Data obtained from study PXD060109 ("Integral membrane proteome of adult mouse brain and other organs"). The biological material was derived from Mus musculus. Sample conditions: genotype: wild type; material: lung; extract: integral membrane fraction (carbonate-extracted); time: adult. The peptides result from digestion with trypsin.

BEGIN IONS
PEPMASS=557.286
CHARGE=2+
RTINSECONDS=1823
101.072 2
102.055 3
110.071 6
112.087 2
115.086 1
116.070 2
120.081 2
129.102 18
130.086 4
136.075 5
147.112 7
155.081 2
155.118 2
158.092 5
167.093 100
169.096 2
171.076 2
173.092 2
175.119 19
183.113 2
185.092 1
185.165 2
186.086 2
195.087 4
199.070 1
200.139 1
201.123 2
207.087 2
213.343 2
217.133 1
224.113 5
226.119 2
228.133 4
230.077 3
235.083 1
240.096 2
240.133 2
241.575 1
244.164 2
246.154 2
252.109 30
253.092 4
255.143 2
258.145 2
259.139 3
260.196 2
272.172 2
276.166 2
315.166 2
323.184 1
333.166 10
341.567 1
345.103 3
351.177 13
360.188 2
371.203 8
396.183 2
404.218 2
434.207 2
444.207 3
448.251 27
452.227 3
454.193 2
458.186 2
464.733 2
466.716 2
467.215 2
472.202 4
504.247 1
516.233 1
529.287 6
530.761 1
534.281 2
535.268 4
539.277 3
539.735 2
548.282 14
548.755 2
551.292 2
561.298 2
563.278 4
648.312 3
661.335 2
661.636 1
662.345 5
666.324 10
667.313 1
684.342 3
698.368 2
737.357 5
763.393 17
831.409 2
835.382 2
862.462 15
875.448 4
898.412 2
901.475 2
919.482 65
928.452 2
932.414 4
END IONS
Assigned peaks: 175.119 is y1 +R | 276.166 is y2 +T | 448.251 is y4 +AT | 563.278 is y5 +D | 662.345 is y6 +V | 763.393 is y7 +T | 862.462 is y8 +V | 919.482 is y9 +G | 252.109 is b2 +H[Carbamidomethyl]G | 351.177 is b3 +V | 452.227 is b4 +T | 551.292 is b5 +V | 666.324 is b6 +D | 737.357 is b7 +A | 158.092 is y1-NH3 | 259.139 is y2-NH3 | 360.188 is y3-NH3 | 901.475 is y9-H2O | 333.166 is b3-H2O | 648.312 is b6-H2O | 167.093 is a1 | 224.113 is a2 | 323.184 is a3 | 548.282 is precursor-H2O^2 | 155.081 is AT-H2O internal | 173.092 is AT internal | 183.113 is VT-H2O internal | 201.123 is VT internal | 240.133 is GVT-H2O internal | 258.145 is GVT internal | 110.071 is imm. H | 112.087 is imm. R-NH3
Peptide candidates:
#1 H[Carbamidomethyl]GVTVDATTR (0.65)
#2 [Carbamidomethyl]-HGVTVDATTR (0.25)
Positional isomers that this scan does not fully resolve.
Source protein: Ankyrin-1 (Ank1, Q02357)
Protein positions: 686-695
Species: Mus musculus
Measured neutral mass: 1112.557 Da